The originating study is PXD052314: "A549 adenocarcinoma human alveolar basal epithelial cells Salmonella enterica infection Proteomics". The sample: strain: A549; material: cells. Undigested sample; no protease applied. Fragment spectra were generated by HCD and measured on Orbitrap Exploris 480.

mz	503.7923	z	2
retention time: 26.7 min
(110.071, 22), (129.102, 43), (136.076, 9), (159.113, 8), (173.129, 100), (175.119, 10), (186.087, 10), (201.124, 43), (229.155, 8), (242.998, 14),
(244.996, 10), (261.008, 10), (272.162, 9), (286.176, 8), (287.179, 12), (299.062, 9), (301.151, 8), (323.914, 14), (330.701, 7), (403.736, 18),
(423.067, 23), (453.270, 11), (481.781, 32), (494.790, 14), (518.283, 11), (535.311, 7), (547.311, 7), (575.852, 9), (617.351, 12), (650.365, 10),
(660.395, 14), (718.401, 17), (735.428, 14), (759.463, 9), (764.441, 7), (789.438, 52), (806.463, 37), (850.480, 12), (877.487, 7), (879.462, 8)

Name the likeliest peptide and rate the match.
TVATVFRGR, probability 99%

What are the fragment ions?
173.13: a2
175.12: y1
201.12: b2
272.16: b3
403.74: y7++
453.27: y8++
494.79: prec-H2O++
518.28: y4-NH3
535.31: y4
617.35: y5-NH3
718.40: y6-NH3
735.43: y6
789.44: y7-NH3
806.46: y7

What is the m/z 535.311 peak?
Peak m/z 535.311 -> y4: the last 4 residues (FRGR), charge 1+.

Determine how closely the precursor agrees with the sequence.
The error is -1.9 ppm, given a calculated m/z of 503.7933.

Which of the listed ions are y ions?
y1, y4, y6, y7 and y8.